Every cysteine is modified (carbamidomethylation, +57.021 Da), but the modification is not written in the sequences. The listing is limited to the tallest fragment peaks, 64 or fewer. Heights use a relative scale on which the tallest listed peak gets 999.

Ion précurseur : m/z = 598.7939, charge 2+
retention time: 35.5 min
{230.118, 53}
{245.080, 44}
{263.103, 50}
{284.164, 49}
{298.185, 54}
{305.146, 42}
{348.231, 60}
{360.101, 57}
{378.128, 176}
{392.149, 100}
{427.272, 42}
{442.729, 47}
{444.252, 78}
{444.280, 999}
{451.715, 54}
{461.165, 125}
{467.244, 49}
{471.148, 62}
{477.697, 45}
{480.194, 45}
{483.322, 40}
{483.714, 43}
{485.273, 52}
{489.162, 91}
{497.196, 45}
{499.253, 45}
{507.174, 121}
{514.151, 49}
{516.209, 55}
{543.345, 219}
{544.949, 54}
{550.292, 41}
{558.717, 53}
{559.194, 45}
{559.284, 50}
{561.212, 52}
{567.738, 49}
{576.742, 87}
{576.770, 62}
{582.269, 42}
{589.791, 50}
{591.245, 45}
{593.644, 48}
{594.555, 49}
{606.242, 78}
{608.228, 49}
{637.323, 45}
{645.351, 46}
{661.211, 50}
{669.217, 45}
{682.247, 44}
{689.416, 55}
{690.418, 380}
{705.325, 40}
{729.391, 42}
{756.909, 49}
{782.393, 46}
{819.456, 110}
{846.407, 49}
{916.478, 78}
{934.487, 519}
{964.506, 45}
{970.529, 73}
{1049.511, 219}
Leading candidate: FDDEFVPSLK
Confidence: 99%
Measured neutral mass: 1195.573 Da; Stretches of unproven order: P7-K10
Fragment annotation: 263.103 (b2); 360.101 (int. DDE); 378.128 (b3); 444.280 (y4); 489.162 (b4-H2O); 507.174 (b4); 543.345 (y5); 589.791 (prec-H2O(2+)); 690.418 (y6); 819.456 (y7); 916.478 (y8-H2O); 934.487 (y8); 1049.511 (y9)

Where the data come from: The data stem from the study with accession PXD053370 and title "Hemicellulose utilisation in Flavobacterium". Material from Flavobacterium sp. F52 was analysed. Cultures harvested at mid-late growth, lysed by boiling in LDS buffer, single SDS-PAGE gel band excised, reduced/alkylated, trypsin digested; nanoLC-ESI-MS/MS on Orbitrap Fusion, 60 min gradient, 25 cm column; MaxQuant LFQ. Experimental condition: strain: DSM2064 (UW101); material: whole cells; medium: minimal A medium with xyloglucan. Enzymatic digestion was performed using trypsin. The measurements were made on Orbitrap Fusion.